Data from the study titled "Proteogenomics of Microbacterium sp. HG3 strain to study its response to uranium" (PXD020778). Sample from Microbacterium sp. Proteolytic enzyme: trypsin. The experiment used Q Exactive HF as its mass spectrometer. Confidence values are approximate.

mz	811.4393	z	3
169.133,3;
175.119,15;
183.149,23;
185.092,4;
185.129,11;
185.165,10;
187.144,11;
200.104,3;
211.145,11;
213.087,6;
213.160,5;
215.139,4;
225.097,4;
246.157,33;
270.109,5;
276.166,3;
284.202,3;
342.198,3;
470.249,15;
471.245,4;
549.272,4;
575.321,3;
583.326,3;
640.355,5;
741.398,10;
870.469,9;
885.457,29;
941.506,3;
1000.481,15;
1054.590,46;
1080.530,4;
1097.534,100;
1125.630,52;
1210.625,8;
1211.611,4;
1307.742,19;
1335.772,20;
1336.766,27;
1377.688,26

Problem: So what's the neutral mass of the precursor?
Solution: 2431.296 Da, i.e. (m/z − 1.00728) × 3.

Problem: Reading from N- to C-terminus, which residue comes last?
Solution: R, arginine.

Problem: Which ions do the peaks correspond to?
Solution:
175.12: y(1)
276.17: y(2)
470.25: y(4)
583.33: y(5)
640.36: y(6)
741.40: y(7)
885.46: y(9)
1000.48: y(10)
1097.53: y(11)
549.27: y(11)^2+
1210.63: y(12)
185.13: b(2)
284.20: b(3)
1054.59: b(10)
1125.63: b(11)
1335.77: b(13)
183.15: int. PL-CO
185.09: int. PD-CO
185.17: int. VL-CO
211.15: int. PL
213.09: int. PD
213.16: int. VL
270.11: int. PDG
1336.77: b(13) isotope

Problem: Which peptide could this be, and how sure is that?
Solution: LAVLRDSLADAPLPDGSTGIGHTR
Conf.: 0.90

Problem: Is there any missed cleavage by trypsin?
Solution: 1, located after R5.

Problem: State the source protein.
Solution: Glutamine--fructose-6-phosphate transaminase (Isomerizing) (glmS, A0ACD4B807, Microbacterium maritypicum), residues 52 to 75.

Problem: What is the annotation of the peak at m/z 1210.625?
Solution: The m/z 1210.625 peak is y(12), meaning the last 12 residues (LPDGSTGIGHTR), charge 1+.